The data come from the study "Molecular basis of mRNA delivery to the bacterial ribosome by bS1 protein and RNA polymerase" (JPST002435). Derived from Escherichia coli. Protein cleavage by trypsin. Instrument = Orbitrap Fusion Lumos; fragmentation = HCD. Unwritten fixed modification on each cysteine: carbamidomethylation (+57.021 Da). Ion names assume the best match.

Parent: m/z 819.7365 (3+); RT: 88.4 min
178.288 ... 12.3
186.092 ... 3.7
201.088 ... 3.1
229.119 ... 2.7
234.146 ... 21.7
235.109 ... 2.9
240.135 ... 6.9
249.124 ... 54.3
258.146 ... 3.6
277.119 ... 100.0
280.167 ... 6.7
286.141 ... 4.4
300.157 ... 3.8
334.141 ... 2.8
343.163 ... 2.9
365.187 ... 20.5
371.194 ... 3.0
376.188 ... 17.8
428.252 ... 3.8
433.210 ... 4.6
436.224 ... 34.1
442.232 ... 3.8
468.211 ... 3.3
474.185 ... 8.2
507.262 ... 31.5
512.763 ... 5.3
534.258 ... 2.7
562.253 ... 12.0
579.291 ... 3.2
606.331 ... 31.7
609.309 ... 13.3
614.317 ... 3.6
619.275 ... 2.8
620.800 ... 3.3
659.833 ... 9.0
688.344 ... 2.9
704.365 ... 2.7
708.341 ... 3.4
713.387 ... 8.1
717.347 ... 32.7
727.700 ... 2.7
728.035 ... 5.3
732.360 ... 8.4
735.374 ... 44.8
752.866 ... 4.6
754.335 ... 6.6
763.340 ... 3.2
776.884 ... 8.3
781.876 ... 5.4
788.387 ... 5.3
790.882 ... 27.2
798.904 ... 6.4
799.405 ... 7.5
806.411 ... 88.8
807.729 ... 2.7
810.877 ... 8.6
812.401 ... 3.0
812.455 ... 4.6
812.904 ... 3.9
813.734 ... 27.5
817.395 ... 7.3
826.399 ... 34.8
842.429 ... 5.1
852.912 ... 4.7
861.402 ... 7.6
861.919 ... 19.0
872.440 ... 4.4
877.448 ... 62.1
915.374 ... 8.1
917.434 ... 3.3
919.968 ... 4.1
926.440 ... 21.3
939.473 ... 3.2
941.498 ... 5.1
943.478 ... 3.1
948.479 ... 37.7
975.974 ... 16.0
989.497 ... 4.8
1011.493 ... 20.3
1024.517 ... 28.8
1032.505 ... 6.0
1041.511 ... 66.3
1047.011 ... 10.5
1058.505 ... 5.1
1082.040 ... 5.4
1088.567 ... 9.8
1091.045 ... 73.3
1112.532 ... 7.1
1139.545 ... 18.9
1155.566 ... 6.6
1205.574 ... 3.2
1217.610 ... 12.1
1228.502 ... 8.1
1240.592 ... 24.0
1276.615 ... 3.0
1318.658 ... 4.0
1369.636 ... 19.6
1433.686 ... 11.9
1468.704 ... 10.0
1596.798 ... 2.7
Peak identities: 234.146 [y2], 365.187 [y3], 436.224 [y4], 507.262 [y5], 606.331 [y6], 735.374 [y7], 806.411 [y8], 877.448 [y9], 1024.517 [y10], 512.763 [y10 2+], 1139.545 [y11], 1240.592 [y12], 620.800 [y12 2+], 1369.636 [y13], 1468.704 [y14], 1596.798 [y15], 798.904 [y15 2+], 919.968 [y17 2+], 948.479 [y18 2+], 1041.511 [y20 2+], 1091.045 [y21 2+], 727.700 [y21 3+], 1155.566 [y22 2+], 277.119 [b2], 376.188 [b3], 433.210 [b4], 562.253 [b5], 619.275 [b6], 732.360 [b7], 861.402 [b8], 989.497 [b9], 1088.567 [b10], 1217.610 [b11], 609.309 [b11 2+], 1318.658 [b12], 659.833 [b12 2+], 1433.686 [b13], 717.347 [b13 2+], 790.882 [b14 2+], 826.399 [b15 2+], 861.919 [b16 2+], 926.440 [b17 2+], 975.974 [b18 2+], 1011.493 [b19 2+], 1047.011 [b20 2+], 1112.532 [b21 2+], 939.473 [y18-H2O 2+], 1032.505 [y20-H2O 2+], 1082.040 [y21-H2O 2+], 708.341 [b13-H2O 2+], 781.876 [b14-H2O 2+], 817.395 [b15-H2O 2+], 852.912 [b16-H2O 2+], 917.434 [b17-H2O 2+], 249.124 [a2], 534.258 [a5], 704.365 [a7], 813.734 [parent-H2O 3+], 201.088 [internal AE], 229.119 [internal EV], 240.135 [internal EK-H2O], 258.146 [internal EK], 286.141 [internal EVG], 300.157 [internal EGI], 334.141 [internal DFA], 343.163 [internal VGEG], 371.194 [internal AAEV], 428.252 [internal GIEK], 728.035 [y21 3+ iso1], 799.405 [y15 2+ iso1]
Best hit: FEVGEGIEKVETDFAAEVAAMSK
Est. probability: 99%
Chemical formula: C108H169N25O38S
Matched intensity: 89%
Cleavages seen: 21 of 22
Source protein: Elongation factor Ts (tsf, P0A6P3)
Residues: 259-281
Organism: Escherichia coli